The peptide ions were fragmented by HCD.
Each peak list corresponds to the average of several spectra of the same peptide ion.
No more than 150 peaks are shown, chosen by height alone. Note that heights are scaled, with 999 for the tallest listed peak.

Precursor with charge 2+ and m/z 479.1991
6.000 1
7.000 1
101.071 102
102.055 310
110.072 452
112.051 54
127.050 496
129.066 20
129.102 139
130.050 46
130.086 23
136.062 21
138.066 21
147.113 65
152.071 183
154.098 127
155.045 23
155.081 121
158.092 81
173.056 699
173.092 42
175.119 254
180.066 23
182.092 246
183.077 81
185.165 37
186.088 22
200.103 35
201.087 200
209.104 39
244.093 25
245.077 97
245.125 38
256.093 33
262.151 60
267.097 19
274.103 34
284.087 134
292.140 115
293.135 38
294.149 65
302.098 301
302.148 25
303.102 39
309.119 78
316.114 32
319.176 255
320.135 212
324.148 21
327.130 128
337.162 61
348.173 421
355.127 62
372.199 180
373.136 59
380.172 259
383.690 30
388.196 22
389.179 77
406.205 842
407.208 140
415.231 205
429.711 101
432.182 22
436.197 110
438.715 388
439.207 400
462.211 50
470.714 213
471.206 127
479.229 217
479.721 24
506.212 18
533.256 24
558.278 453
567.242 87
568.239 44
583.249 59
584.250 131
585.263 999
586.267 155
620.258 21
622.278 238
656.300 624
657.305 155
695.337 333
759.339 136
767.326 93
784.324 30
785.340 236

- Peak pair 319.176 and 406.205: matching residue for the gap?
  The match is serine (S): gap 87.029, residue mass 87.032.

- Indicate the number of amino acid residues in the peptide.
  9 residues.

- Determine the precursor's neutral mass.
  Neutral mass = 2 × (m/z − 1.00728) = 956.384 Da.

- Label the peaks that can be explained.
  175.119 → y_1 +R
262.151 → y_2 +S
319.176 → y_3 +G
406.205 → y_4 +S
585.263 → y_5 +Y(ox)
293.135 → y_5++
656.300 → y_6 +A
785.340 → y_7 +E
173.056 → b_2 +GD
302.098 → b_3 +E
373.136 → b_4 +A
158.092 → y_1-NH3
245.125 → y_2-NH3
302.148 → y_3-NH3
388.196 → y_4-H2O
389.179 → y_4-NH3
568.239 → y_5-NH3
767.326 → y_7-H2O
155.045 → b_2-H2O
284.087 → b_3-H2O
355.127 → b_4-H2O
274.103 → a_3
173.092 → internal EA-CO
183.077 → internal EA-H2O
201.087 → internal EA
245.077 → internal DE
267.097 → internal Y(ox)S
316.114 → internal DEA
102.055 → E immonium
303.102 → b_3 13C
407.208 → y_4 13C
586.267 → y_5 13C
657.305 → y_6 13C

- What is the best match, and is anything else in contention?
  GDEAY(ox)SGSR [99%]

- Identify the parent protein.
  Tryptophanase (tnaA, P0A853), residues 70 to 78.

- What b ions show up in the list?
  b2, b3 and b4.